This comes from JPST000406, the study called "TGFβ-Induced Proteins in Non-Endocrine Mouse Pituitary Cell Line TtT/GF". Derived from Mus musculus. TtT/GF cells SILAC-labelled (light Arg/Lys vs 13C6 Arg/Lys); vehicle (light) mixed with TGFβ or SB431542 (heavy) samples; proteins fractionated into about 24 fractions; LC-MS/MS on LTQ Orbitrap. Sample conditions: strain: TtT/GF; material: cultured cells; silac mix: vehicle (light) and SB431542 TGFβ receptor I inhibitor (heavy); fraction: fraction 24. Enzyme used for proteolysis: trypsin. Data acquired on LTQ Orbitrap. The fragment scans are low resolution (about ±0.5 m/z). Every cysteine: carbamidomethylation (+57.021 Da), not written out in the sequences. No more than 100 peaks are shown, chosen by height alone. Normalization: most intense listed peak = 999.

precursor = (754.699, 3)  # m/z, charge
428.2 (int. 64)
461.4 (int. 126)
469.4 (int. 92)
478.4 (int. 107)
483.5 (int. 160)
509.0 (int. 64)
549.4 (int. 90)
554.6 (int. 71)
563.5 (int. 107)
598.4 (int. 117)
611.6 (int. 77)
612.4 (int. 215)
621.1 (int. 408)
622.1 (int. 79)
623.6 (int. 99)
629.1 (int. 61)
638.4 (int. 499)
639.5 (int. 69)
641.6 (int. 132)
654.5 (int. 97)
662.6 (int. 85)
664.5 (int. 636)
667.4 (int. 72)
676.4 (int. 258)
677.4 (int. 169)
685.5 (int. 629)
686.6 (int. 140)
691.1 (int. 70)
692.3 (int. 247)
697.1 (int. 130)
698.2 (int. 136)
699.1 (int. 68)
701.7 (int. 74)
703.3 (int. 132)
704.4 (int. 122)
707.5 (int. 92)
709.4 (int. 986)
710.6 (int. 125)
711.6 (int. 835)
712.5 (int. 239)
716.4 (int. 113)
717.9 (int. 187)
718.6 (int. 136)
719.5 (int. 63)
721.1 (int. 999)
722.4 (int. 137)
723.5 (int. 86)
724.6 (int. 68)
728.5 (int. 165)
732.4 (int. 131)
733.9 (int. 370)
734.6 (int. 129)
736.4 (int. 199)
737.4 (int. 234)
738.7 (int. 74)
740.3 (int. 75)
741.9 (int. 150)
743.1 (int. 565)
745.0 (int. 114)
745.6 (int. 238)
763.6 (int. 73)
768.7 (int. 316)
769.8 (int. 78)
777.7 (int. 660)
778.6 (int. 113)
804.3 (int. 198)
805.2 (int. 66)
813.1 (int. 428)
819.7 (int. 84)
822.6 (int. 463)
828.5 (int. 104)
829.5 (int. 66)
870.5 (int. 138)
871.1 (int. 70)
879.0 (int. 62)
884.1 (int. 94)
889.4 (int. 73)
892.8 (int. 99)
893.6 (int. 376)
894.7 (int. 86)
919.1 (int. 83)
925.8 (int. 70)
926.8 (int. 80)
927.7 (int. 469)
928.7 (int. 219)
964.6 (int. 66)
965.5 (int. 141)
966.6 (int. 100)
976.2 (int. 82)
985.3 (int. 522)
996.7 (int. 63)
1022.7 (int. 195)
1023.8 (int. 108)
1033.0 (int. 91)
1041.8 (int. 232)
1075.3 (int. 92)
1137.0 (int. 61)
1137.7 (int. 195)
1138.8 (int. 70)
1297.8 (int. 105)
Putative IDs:
* IGTHNGTFHCDEALACALLR[+6.0201] 99%
Modified residues: a heavy SILAC label on R20
Chemical formula: C89[13C]6H150N30O30S2
Calculated monoisotopic mass: 2261.0777 Da
Intensity explained: 51%
Bond coverage: 15 of 19
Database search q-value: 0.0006
Taxon: Mus musculus
Assignments: 461.4 y4-NH3 | 478.4 y4 | 483.5 b9++ | 563.5 b10++ | 621.1 b11++ | 638.4 y5 | 639.5 y5 13C | 664.5 y17+++ | 685.5 b12++ | 709.4 y6 | 717.9 y12++ | 721.1 b13++ | 777.7 b14++ | 813.1 b15++ | 822.6 y7 | 828.5 b8 | 829.5 b8 13C | 870.5 y15++ | 892.8 b16++ | 893.6 y8 | 894.7 y8 13C | 927.7 y16++ | 965.5 b9 | 966.6 b9 13C | 985.3 b18++ | 1022.7 y9 | 1023.8 y9 13C | 1041.8 b19++ | 1075.3 y19++ | 1137.7 y10 | 1138.8 y10 13C | 1297.8 y11